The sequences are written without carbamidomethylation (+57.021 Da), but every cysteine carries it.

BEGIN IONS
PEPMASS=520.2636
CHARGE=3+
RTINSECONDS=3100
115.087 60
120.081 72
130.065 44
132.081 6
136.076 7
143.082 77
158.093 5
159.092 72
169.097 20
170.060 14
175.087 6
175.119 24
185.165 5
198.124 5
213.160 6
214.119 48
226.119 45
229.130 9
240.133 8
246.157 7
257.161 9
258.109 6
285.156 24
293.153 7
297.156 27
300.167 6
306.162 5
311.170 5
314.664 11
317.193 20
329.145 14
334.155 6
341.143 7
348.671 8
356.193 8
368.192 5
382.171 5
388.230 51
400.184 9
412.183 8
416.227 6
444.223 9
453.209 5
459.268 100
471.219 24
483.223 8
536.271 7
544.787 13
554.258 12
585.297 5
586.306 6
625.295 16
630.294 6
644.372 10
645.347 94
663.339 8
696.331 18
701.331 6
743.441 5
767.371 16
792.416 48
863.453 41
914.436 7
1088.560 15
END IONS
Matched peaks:
a2: 115.09
imm F: 120.08
b2: 143.08
y1-NH3: 158.09
imm W: 159.09
y1: 175.12
PQ-CO internal: 198.12
b3: 214.12
PQ internal: 226.12
y2-NH3: 229.13
y2: 246.16
a4: 257.16
AAD internal: 258.11
b4: 285.16
PQA internal: 297.16
y3-NH3: 300.17
FW-CO internal: 306.16
y6-NH3^2: 314.66
y3: 317.19
AAAD internal: 329.15
FW internal: 334.16
b5: 356.19
y4: 388.23
ADPQ internal: 412.18
PQAF internal: 444.22
b6-H2O: 453.21
y5: 459.27
b6: 471.22
y10-NH3^2: 536.27
y10^2: 544.79
y6: 645.35
b8: 696.33
b9: 767.37
y7: 792.42
y8: 863.45
b10: 914.44
y10: 1088.56
First choice: AAAAADPQAFWAAAAR [99%]
Modified residues: none
Bond coverage: 13 of 15
Source protein: Acetate--CoA ligase (acs, Q0RDF8)
Measured neutral mass: 1557.769 Da
Residues whose order the peaks leave open: P7-Q8

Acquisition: The analysed material came from Frankia alni ACN14a. Sample details: strain: ACN14a. Digested with trypsin. The instrument was Q Exactive.